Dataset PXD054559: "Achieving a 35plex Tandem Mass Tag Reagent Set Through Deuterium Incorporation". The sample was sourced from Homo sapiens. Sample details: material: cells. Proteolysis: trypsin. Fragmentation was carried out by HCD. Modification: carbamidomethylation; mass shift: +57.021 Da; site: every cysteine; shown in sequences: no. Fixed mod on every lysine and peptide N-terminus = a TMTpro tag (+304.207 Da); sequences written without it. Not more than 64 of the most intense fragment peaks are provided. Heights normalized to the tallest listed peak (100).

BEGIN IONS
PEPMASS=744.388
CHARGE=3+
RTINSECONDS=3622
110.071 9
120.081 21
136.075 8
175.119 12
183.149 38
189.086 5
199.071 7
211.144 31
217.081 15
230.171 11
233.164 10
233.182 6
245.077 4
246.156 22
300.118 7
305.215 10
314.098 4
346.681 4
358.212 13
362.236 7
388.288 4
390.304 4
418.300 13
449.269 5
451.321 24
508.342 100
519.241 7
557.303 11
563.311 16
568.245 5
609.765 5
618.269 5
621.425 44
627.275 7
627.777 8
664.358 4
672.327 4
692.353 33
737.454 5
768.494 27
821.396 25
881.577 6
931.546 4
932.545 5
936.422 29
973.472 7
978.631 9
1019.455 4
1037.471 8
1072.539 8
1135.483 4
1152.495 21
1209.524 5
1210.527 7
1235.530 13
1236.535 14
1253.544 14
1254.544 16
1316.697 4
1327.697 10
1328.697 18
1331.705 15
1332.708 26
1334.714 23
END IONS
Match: GSNEEDTDTPLFIGK [probable, 90%]
PTMs: only the fixed ones; Formula: C85[13C]14H157N19[15N]4O34; From protein: Structural maintenance of chromosomes flexible hinge domain-containing protein 1 (SMCHD1, A6NHR9); Species: Homo sapiens
Ion assignments: y1 at 451.321, y2 at 508.342, y3 at 621.425, y4 at 768.494, y5 at 881.577, y6 at 978.631, b1 at 362.236, b2 at 449.269, b3 at 563.311, b4 at 692.353, b5 at 821.396, b6 at 936.422, b7 at 1037.471, b8 at 1152.495, b9 at 1253.544, b7-18 at 1019.455, b9-18 at 1235.530, a4 at 664.358, internal PL-28 at 183.149, internal DT-28 at 189.086, internal DT-18 at 199.071, internal PL at 211.144, internal DT at 217.081, internal ED at 245.077, internal PLF at 358.212, imm(F) at 120.081, intact tag at 305.215, b9-18 iso1 at 1236.535, b9 iso1 at 1254.544